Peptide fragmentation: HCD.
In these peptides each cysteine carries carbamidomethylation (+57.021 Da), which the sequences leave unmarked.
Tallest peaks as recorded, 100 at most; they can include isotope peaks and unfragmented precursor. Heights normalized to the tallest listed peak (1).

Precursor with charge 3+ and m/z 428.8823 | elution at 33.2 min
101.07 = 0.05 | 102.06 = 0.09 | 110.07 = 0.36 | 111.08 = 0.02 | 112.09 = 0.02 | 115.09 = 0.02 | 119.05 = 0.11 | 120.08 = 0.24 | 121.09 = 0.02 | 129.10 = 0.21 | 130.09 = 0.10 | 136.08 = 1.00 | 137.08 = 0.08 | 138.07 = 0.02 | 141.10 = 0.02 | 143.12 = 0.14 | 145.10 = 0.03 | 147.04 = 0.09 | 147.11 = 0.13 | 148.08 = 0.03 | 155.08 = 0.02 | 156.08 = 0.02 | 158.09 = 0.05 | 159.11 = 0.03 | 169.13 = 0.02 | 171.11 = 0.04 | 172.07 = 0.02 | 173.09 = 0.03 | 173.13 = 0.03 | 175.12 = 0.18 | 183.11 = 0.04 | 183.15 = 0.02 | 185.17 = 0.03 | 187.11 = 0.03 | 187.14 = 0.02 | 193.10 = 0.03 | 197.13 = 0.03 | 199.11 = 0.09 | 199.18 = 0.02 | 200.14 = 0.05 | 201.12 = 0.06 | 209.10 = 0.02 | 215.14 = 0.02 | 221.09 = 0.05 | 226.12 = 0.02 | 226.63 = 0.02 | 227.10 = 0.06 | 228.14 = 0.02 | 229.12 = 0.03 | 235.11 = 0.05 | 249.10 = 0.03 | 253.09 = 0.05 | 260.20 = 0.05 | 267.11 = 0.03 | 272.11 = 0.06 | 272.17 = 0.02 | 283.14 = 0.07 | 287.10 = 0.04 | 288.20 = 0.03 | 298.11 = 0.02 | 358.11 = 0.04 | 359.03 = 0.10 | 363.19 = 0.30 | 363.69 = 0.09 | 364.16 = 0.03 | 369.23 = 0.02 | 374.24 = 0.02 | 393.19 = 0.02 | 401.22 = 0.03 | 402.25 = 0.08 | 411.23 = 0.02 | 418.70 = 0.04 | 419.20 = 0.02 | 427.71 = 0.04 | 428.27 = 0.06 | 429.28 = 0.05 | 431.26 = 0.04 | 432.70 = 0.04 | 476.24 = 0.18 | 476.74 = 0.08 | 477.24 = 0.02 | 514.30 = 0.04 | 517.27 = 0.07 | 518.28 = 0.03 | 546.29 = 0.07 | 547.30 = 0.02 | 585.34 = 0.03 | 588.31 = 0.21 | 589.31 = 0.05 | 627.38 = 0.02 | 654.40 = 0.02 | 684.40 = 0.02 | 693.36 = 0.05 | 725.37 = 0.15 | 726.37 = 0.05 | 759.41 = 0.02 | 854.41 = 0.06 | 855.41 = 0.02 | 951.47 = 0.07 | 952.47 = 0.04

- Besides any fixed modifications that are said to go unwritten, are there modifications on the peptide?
  No.

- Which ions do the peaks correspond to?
  immonium E: 102.06
immonium H: 110.07
immonium H+i: 111.08
immonium R-17: 112.09
immonium Y: 136.08
immonium Y+i: 137.08
GI-28 internal: 143.12
y1-17: 158.09
GI internal: 171.11
y1: 175.12
a2: 193.10
PE-28 internal: 199.11
NL-28 internal: 200.14
HA internal: 209.10
b2: 221.09
PE internal: 227.10
NL internal: 228.14
EH-18 internal: 249.10
EH internal: 267.11
y2: 288.20
y6^2: 363.19
y6^2+i: 363.69
PEH internal: 364.16
y3: 402.25
y7-18^2: 418.70
y8^2: 476.24
y8^2+i: 476.74
y8^2+2i: 477.24
y4: 517.27
y4+i: 518.28
y5: 588.31
y5+i: 589.31
y6: 725.37
y6+i: 726.37
y7: 854.41
y7+i: 855.41
y8: 951.47
y8+i: 952.47

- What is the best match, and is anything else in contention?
  YGIPEHADNLR
Confidence in the match: very strong

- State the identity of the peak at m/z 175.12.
  The identity of the m/z 175.12 peak is y1: the last residue (R), charge 1+.

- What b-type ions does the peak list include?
  b2.

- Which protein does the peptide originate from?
  Neutral alpha-glucosidase AB (GANAB, Q14697), residues 257 to 267.

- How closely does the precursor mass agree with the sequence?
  -0.6 ppm, based on a calculated m/z of 428.8826.